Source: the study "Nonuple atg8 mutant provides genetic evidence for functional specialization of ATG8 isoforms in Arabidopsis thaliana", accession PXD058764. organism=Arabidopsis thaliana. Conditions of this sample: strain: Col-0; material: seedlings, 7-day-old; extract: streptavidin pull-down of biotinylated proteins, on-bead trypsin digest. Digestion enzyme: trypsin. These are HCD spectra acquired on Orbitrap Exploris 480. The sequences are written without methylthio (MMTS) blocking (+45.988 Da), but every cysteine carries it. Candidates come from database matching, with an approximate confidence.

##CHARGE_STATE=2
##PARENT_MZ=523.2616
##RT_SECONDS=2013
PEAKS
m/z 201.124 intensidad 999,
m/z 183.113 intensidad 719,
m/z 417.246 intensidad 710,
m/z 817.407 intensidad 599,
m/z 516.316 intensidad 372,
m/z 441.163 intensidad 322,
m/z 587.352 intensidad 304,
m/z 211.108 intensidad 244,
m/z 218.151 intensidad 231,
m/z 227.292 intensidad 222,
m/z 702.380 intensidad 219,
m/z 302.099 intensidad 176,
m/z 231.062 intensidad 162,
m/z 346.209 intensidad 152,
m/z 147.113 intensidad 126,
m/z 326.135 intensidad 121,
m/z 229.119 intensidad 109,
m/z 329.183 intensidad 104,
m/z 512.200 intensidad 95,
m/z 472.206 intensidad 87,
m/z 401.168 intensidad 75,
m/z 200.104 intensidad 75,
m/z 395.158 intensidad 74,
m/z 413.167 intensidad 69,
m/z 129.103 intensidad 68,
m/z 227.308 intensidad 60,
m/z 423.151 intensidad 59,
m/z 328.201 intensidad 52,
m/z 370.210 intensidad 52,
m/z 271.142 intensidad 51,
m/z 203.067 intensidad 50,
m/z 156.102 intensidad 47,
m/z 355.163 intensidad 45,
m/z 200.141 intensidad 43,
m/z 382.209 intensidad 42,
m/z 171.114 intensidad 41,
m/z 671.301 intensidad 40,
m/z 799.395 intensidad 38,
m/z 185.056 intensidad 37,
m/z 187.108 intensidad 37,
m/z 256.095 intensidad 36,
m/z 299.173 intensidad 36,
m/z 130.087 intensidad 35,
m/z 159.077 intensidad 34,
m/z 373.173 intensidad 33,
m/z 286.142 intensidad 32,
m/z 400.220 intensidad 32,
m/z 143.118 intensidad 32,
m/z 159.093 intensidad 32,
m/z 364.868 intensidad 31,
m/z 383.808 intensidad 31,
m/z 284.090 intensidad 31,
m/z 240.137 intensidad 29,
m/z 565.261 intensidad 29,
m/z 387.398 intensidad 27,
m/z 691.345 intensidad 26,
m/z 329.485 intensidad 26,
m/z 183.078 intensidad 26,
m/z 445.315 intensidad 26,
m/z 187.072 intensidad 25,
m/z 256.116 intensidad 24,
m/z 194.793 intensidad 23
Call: EVDDAVAQAK (99%)
PTMs: none
Elemental formula: C43H72N12O18
Monoisotopic mass: 1044.5088 Da
Precursor mass error: -0.1 ppm
Share of listed intensity explained: 75%
Neutral mass: 1044.509 Da
Fragment ions:
129.10 → y(1)-H2O
130.09 → y(1)-NH3
143.12 → int. AV-CO
147.11 → y(1)
159.08 → int. DA-CO
171.11 → int. AV
187.07 → int. DA
200.10 → int. AQ
200.14 → y(2)-H2O
201.12 → a(2)
203.07 → int. DD-CO
211.11 → b(2)-H2O
218.15 → y(2)
229.12 → b(2)
231.06 → int. DD
271.14 → int. AQA
286.14 → int. DAV
299.17 → int. VAQ
302.10 → int. DDA
326.14 → b(3)-H2O
328.20 → y(3)-H2O
329.18 → y(3)-NH3
346.21 → y(3)
370.21 → int. AVAQ
400.22 → y(4)-NH3
401.17 → int. VDDA
417.25 → y(4)
441.16 → b(4)-H2O
512.20 → b(5)-H2O
516.32 → y(5)
587.35 → y(6)
702.38 → y(7)
799.40 → y(8)-H2O
817.41 → y(8)